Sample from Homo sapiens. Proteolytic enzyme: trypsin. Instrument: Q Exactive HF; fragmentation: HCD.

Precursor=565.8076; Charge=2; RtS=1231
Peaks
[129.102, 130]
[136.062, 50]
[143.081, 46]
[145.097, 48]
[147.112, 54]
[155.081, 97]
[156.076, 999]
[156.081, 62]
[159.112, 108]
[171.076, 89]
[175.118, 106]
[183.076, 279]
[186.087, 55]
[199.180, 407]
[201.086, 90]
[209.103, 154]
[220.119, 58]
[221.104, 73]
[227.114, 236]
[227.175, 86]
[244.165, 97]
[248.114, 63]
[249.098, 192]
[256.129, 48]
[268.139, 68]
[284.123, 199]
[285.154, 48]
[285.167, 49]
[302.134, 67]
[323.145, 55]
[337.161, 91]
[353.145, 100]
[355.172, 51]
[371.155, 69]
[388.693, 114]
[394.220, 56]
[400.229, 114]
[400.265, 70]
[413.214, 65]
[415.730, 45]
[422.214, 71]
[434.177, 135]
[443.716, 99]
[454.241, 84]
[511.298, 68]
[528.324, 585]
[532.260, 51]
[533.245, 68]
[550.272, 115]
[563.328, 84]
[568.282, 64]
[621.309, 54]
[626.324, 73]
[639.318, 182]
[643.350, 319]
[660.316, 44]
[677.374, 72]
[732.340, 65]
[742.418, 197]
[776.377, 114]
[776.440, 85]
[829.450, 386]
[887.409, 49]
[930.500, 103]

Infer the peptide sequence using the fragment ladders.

A precursor at m/z 565.8076 with charge 2+ means a neutral mass of 1129.601 Da.

y ladder from the C-terminus, baseline water + proton = 19.018:
y1 156.076: +137.058 = H
y2 227.114: +71.038 = A
y3 355.172: +128.058 = Q
y4 454.241: +99.069 = V
y5 568.282: +114.041 = N
y6 639.318: +71.036 = A
y7 776.377: +137.059 = H
From the last y ion up to MH+: 354.23 = a stretch that the mass alone does not identify

b ions in order from the N-terminus, measured from a proton (1.007):
b2 227.175: +226.168 = maybe L/I + L/I
b ion 563.328: +336.153 = a stretch that the mass alone does not identify
b ion 677.374: +114.046 = N
b ion 776.440: +99.066 = V
Whole peptide (MH+, less water) minus the last b ion: 336.16 = a stretch that the mass alone does not identify

Between the cleavages of b 227.175 and y 776.377, by the precursor mass: 128.06 = Q

That gives [226.168 Da]QHANVQAH; these steps do not settle the rest.

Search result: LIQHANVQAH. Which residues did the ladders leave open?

Gap 226.168 -> LI (226.168)
The whole peptide comes to 1129.599 Da, against 1129.601 measured.

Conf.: 99%
Interpreted peaks:
* 156.076 = y1
* 199.180 = a2
* 227.114 = y2
* 639.318 = y6
* 209.103 = y2-H2O
* 776.377 = y7
* 388.693 = y7²⁺
* 337.161 = y3-H2O
* 227.175 = b2
* 776.440 = b7
* 454.241 = y4
* 563.328 = b5
* 677.374 = b6
* 422.214 = int(HANV)
* 413.214 = int(ANVQ)
* 568.282 = y5
* 323.145 = int(HAN)
* 355.172 = y3
* 887.409 = y8-NH3
* 285.154 = int(ANV)